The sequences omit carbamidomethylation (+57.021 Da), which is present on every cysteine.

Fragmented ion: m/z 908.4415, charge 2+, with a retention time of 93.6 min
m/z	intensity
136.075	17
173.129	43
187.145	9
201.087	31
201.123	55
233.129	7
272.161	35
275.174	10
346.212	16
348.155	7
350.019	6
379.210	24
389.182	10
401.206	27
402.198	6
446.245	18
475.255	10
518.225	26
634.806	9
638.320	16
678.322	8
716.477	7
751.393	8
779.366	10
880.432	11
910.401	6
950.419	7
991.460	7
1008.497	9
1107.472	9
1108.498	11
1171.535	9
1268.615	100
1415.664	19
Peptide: SLAEFPYQELYEAGAK (0.99)
Mods: none
Formula: C84H122N18O27
Calculated mass: 1814.8727 Da
Protein match: Adenosine deaminase (add, Q8DTN8)
Measured neutral mass: 1814.868 Da
Stretches of unproven order: S1-L2, P6-Y7, G14-K16
Fragment annotation:
ion	m/z
imm. Y	136.08
a2	173.13
AE internal	201.09
b2	201.12
b3	272.16
y3	275.17
y4	346.21
AEF internal	348.16
PYQ internal	389.18
b4	401.21
y5	475.26
y11++	634.81
y6	638.32
y7	751.39
y8	880.43
y9-NH3	991.46
y9	1008.50
y11	1268.62
y12	1415.66
Apparently also in the isolation window: MGTDISCNLGSTNVVNM[Oxidation]MTSPDFGR [z=3] - y3 379.21, b5 518.23, y6 678.32, y7 779.37

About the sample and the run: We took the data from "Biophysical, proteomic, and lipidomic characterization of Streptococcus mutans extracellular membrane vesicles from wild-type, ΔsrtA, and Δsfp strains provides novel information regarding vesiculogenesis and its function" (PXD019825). The origin of the sample is Streptococcus mutans serotype C. Sample details: material: cytoplasmic membrane; medium: Terleckyj defined medium; genotype: srtA deletion. Digestion protease: trypsin. The spectra were recorded on Q Exactive HF.